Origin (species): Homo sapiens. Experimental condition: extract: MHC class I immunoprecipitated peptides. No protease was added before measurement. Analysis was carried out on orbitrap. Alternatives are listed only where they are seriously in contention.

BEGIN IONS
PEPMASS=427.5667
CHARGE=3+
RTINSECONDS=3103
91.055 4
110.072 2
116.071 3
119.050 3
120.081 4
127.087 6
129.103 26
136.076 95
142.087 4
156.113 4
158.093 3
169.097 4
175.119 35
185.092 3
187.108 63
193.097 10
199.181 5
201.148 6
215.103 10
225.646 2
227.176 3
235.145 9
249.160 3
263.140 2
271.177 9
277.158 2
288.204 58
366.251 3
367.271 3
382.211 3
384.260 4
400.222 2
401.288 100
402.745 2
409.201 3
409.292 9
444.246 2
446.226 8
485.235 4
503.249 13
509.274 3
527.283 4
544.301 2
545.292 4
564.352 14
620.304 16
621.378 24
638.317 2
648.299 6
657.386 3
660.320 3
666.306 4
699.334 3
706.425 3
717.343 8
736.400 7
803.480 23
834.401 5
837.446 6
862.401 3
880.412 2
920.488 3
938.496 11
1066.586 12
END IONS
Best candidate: DVKTTDGYLLR
Reliability: very high, 99%
Competing matches: none in contention
Modified residues: none | Formula: C56H93N15O19 | Explained intensity: 72% | Backbone bonds with an ion: 9 of 10 | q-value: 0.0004 | From protein: Small ribosomal subunit protein eS1 (RPS3A, P61247) | Protein positions: 126-136 | Neutral mass: 1279.678 Da | Order not shown by the fragments: D1-V2
Peak annotations: 401.288 y3+; 136.076 Imm-Y; 187.108 a2+; 288.204 y2+; 175.119 y1+; 621.378 y5+; 564.352 y4+; 1066.586 y9+; 938.496 y8+; 215.103 b2+; 271.177 y2-NH3+; 446.226 internal KTTD; 717.343 b7+; 736.400 y6+; 837.446 y7+; 201.148 y3++; 199.181 internal LL-CO; 545.292 b5+; 527.283 b5-H2O+; 384.260 y3-NH3+; 699.334 b7-H2O+; 158.093 y1-NH3+; 660.320 b6+; 920.488 y8-H2O+; 227.176 internal LL; 862.401 b8-H2O+; 249.160 internal YL-CO; 277.158 internal YL; 444.246 b4+; 880.412 b8+